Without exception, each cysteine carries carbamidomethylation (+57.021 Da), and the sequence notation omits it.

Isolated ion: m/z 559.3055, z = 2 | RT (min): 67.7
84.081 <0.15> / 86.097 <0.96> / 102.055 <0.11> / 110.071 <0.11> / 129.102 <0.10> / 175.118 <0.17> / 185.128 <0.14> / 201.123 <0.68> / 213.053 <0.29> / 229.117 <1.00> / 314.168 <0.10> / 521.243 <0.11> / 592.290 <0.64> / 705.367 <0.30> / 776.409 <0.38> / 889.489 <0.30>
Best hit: VELAIAMSGAR - 99%
Elemental formula: C47H84N14O15S
Calculated mass: 1116.5961 Da
Error: +0.3 ppm
Cleavages seen: 6 of 10
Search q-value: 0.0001
Observed mass: 1116.596 Da
Fragment assignments: y1 +R at 175.118 | y5 at 521.243 | y6 +A at 592.290 | y7 +I at 705.367 | y8 +A at 776.409 | y9 +L at 889.489 | b2 +VE at 229.117 | a2 at 201.123 | int. LA at 185.128 | int. ELA at 314.168 | imm. L/I at 86.097 | imm. E at 102.055

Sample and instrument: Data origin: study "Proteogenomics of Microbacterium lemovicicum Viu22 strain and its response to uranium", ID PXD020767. The sample material stems from Microbacterium sp. LEw-1055. Recorded for this sample: strain: Viu22. Enzyme: trypsin. Acquisition instrument: Q Exactive HF.